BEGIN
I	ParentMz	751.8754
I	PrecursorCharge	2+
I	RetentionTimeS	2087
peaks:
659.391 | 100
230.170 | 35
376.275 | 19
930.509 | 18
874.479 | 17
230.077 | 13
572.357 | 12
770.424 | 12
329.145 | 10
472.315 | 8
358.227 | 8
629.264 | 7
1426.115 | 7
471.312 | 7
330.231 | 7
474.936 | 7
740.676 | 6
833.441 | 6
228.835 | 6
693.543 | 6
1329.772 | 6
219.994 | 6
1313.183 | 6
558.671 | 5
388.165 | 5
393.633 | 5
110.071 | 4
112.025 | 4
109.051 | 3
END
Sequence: NDVNWSQPGEK(+229.16) (firm)
Mass error: -0.1 ppm
Matched intensity: 60%
From protein: ENTH domain-containing protein (PICALM, A0ABI7YYW7)
Residues: 555-565
Measured neutral mass: 1501.736 Da
Assigned peaks: y4 at 659.391 | whole tag at 230.170 | y1 at 376.275 | y6 at 874.479 | b2 at 230.077 | y5-NH3 at 770.424 | b3 at 329.145 | b5 at 629.264

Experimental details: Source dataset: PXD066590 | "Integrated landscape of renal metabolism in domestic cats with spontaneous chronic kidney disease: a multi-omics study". The origin of the sample is Felis catus. Conditions of this sample: material: kidney cortex. Digested with trypsin. Instrument of acquisition: Orbitrap Fusion Lumos.